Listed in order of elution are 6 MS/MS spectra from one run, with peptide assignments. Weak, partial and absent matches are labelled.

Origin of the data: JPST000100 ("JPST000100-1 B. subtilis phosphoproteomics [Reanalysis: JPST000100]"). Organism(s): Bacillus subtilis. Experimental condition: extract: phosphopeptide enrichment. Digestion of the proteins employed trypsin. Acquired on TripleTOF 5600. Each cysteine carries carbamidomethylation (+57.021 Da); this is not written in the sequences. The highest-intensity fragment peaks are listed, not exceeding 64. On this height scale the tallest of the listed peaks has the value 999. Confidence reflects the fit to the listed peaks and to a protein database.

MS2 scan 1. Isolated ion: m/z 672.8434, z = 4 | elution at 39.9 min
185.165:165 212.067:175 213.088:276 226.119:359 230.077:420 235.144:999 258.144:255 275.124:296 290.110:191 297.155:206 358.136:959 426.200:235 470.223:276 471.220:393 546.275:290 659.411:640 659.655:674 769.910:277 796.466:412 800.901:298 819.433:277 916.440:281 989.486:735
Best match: DNQLLKPDEPGHHHHHHGTLLQK
ID confidence: 0.90
Bonds covered: 6 of 22
Protein: UPF0718 protein YcgR (ycgR, P94395)
Location: 143-165
Matched peaks: y6 659.41, y7 796.47, y17 3+ 659.66, b2 230.08, b3 358.14, b4 471.22, y2-NH3 258.14, b2-H2O 212.07, internal-PD 213.09, internal-HH 275.12, internal-KPDE 470.22

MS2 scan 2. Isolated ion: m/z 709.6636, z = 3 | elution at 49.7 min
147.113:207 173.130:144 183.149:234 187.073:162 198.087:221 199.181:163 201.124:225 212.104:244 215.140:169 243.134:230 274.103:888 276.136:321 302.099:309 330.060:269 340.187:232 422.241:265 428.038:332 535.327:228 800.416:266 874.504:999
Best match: unknown

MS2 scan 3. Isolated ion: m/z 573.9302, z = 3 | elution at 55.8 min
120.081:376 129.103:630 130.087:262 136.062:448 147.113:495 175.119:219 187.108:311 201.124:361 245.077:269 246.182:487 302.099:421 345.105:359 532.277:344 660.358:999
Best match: DGGDCELVDVDEGIVK
ID confidence: 0.90
Bonds covered: 4 of 15
Protein: Putative nitrogen fixation protein YutI (yutI, O32119)
Location: 57-72
Matched peaks: y1 147.11, y2 246.18, y6 660.36, b4 345.11, y1-H2O 129.10, y1-NH3 130.09, internal-DE 245.08, internal-DEG 302.10

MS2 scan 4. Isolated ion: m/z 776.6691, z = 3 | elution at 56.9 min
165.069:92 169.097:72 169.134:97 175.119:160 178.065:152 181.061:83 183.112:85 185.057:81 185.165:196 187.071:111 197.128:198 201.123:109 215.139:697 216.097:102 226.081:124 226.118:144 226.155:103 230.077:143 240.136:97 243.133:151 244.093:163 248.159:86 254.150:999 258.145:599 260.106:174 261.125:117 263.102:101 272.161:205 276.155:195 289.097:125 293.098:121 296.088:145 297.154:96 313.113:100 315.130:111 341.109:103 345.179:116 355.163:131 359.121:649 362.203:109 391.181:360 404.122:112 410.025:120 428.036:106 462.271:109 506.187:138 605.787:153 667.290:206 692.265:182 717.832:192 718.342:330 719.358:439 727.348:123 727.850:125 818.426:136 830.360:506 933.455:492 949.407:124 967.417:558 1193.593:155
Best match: GTIVCQDCNEAIHYFEDEK
ID confidence: 0.90
Bonds covered: 6 of 18
Protein: Uncharacterized protein YkzW (ykzW, C0H410)
Location: 2-20
Matched peaks: y2 276.16, y3 391.18, y5 667.29, y6 830.36, y7 967.42, b3 272.16, y2-H2O 258.15, y7-H2O 949.41, b3-H2O 254.15, internal-NEA 315.13, internal-CQD 404.12

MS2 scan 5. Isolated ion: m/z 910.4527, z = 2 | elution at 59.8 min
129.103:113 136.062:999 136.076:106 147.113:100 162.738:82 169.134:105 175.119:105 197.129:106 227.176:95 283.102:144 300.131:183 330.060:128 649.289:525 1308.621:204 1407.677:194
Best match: GNQIVGAVLFGDSSEGNR
ID confidence: 0.90
Bonds covered: 5 of 17
Protein: Nitrite reductase [NAD(P)H] (nasD, P42435)
Location: 359-376
Matched peaks: y1 175.12, y6 649.29, y13 1308.62, y14 1407.68, b3 300.13, b3-NH3 283.10

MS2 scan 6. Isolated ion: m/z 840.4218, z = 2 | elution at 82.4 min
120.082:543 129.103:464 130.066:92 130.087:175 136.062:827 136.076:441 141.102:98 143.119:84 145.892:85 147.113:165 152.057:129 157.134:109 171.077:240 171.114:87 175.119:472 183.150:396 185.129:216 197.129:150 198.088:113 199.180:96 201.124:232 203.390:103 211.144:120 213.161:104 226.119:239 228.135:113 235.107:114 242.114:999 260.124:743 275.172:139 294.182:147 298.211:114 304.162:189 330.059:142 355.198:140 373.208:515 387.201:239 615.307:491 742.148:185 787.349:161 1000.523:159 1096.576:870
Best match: unassigned